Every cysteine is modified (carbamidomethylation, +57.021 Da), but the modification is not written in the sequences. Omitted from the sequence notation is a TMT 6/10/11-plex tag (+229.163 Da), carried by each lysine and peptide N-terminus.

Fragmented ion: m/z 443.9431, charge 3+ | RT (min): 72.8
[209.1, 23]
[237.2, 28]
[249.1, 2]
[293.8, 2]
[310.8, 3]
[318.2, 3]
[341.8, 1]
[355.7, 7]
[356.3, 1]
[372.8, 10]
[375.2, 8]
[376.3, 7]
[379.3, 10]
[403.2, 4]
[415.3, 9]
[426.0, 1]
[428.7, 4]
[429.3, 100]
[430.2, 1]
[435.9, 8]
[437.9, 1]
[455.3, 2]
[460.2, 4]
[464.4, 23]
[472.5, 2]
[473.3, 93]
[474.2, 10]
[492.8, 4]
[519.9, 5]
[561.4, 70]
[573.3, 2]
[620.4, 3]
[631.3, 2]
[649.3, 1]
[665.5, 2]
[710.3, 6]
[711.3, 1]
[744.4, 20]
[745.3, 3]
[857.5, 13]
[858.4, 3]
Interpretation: NTADLLPK
Chance of being right: 75%
Alternative assignments: DQLATVPK, probability 20%
Ions assigned, assuming the first: 237.2 [y2^2+], 372.8 [b5^2+], 429.3 [b6^2+], 473.3 [y2], 474.2 [y2 iso1], 631.3 [b4], 744.4 [b5], 745.3 [b5 iso1], 857.5 [b6], 858.4 [b6 iso1]

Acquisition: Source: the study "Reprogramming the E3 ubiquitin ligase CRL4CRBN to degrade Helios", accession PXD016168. In terms of species, the sample is from Homo sapiens. Conditions of this sample: run type: fraction series; strain: Jurkat; material: cells; health: T-cell acute lymphoblastic leukemia cell line; time: 4 hours; tmt channels: vehicle (DMSO) x3, ALV1 1 µM, ALV2 1 µM; fraction: 5. Digestion of the proteins employed trypsin. The fragmentation method was CID, and the measurements were made on Orbitrap Fusion Lumos. Fragments were measured at unit resolution, so match them within 0.5 m/z.